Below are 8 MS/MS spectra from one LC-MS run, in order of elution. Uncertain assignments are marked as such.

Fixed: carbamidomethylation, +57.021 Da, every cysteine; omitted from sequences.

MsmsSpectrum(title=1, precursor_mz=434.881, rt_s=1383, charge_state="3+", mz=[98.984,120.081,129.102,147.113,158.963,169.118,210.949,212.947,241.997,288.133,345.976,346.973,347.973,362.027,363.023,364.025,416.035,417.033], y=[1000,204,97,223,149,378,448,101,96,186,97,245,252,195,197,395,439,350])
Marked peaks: none made
Possible identities: no reliable match
Measured neutral mass: 1301.621 Da

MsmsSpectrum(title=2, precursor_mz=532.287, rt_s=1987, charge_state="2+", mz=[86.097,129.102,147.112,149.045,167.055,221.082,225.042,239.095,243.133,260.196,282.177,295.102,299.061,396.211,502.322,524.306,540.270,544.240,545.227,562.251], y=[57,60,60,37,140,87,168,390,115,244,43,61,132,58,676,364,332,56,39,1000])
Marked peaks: 147.11 (y1) | 260.20 (y2) | 502.32 (y4) | 562.25 (b5) | 129.10 (y1-H2O) | 544.24 (b5-H2O) | 243.13 (int. EL) | 86.10 (Imm-L/I)
Possible identities:
* FGVEELELK 0.90
Calculated monoisotopic mass: 1062.5597 Da
Explained intensity: 55%
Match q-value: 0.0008
From protein: Protocadherin gamma-A2 (PCDHGA2, Q9Y5H1)
Location: 133-141
Measured neutral mass: 1062.559 Da

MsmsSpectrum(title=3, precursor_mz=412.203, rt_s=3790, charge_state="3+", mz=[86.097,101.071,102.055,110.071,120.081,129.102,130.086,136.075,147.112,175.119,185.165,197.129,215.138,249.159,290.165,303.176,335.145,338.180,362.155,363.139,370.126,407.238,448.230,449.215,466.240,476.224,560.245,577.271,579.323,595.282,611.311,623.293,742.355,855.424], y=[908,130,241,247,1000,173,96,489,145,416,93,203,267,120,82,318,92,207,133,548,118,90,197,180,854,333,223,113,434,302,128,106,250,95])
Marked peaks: 175.12 (y1) | 338.18 (y2) | 466.24 (y3) | 595.28 (y4) | 742.36 (y5) | 855.42 (y6) | 449.22 (b7(2+)) | 448.23 (y3-H2O) | 577.27 (y4-H2O) | 362.16 (b3-H2O) | 363.14 (b3-NH3) | 476.22 (b4-NH3) | 623.29 (b5-NH3) | 101.07 (a1) | 86.10 (Imm-L/I) | 102.06 (Imm-E) | 110.07 (Imm-H) | 120.08 (Imm-F) | 136.08 (Imm-Y)
Possible identities:
* QNHLFEQYR 0.99
Calculated monoisotopic mass: 1233.5891 Da
Explained intensity: 72%
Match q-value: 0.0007
From protein: Cysteine--tRNA ligase, cytoplasmic (CARS1, P49589)
Location: 108-116
Measured neutral mass: 1233.587 Da

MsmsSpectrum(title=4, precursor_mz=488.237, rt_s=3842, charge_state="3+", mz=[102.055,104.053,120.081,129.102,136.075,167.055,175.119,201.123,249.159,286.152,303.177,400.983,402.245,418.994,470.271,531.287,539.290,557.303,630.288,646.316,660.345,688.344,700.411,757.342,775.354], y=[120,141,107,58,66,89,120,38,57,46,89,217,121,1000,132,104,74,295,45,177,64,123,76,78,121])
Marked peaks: none made
Possible identities: unidentified
Measured neutral mass: 1461.689 Da

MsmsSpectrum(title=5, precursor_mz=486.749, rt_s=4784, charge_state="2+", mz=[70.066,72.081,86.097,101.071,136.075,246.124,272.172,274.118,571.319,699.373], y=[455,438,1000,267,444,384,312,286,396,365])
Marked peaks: 272.17 (y2) | 571.32 (y5) | 699.37 (y6) | 274.12 (b2) | 246.12 (a2) | 70.07 (Imm-P) | 86.10 (Imm-L/I) | 101.07 (Imm-Q)
Possible identities:
* SWQGLEPR 0.90
Calculated monoisotopic mass: 971.4825 Da
Explained intensity: 80%
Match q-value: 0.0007
From protein: 2-(3-amino-3-carboxypropyl)histidine synthase subunit 2 (DPH2, Q9BQC3)
Location: 456-463
Measured neutral mass: 971.483 Da

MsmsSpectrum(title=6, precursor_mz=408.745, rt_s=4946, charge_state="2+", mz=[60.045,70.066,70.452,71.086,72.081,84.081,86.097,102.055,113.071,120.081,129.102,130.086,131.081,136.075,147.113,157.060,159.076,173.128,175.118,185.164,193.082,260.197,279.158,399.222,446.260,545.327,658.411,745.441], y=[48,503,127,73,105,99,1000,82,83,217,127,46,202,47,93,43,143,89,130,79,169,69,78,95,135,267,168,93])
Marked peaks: 147.11 (y1) | 260.20 (y2) | 446.26 (y4) | 545.33 (y5) | 658.41 (y6) | 745.44 (y7) | 159.08 (b2) | 129.10 (y1-H2O) | 130.09 (y1-NH3) | 131.08 (a2) | 399.22 (int. LVDA) | 60.05 (Imm-S) | 72.08 (Imm-V) | 84.08 (Imm-K-NH3) | 86.10 (Imm-L/I)
Possible identities:
* ASLVDAIK 0.99
Calculated monoisotopic mass: 815.4753 Da
Explained intensity: 61%
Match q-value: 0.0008
From protein: Calmodulin-lysine N-methyltransferase (CAMKMT, Q7Z624)
Location: 241-248
Measured neutral mass: 815.475 Da

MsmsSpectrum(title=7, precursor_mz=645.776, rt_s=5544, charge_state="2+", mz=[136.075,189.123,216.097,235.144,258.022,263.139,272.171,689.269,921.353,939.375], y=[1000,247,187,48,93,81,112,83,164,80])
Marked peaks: 189.12 (y2) | 216.10 (b2) | 689.27 (b7) | 939.38 (b9) | 921.35 (b9-H2O) | 235.14 (int. YV-CO) | 263.14 (int. YV) | 136.08 (Imm-Y)
Possible identities:
* SQASADEYSYVA 0.90
Calculated monoisotopic mass: 1289.5412 Da
Explained intensity: 90%
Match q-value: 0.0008
From protein: Cullin-2 (CUL2, Q13617)
Location: 734-745
Measured neutral mass: 1289.537 Da

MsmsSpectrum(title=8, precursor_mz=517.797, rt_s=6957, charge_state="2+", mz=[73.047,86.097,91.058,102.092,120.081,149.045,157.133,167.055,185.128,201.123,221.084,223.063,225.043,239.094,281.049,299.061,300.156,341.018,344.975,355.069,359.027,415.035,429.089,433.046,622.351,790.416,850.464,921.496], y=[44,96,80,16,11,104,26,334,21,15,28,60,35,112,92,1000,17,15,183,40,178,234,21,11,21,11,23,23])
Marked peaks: 622.35 (y6) | 850.46 (y8) | 921.50 (y9) | 185.13 (b2) | 300.16 (b3) | 157.13 (a2) | 86.10 (Imm-L/I) | 120.08 (Imm-F)
Possible identities:
* IADLGLASFK 0.90
Calculated monoisotopic mass: 1033.5808 Da
Explained intensity: 8%
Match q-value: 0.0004
From protein: Receptor-interacting serine/threonine-protein kinase 1 (RIPK1, Q13546)
Location: 154-163
Measured neutral mass: 1033.579 Da

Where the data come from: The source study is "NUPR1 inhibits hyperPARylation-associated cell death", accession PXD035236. Species: Homo sapiens. Experimental condition: strain: MiaPaCa-2; material: cell lysate immunoprecipitate; treatment: glucose starvation; time: 24 h; extract: anti-GFP immunoprecipitation (GFP-Trap). Digest: trypsin. For these measurements the instrument was Q Exactive Plus and fragmentation was done by HCD.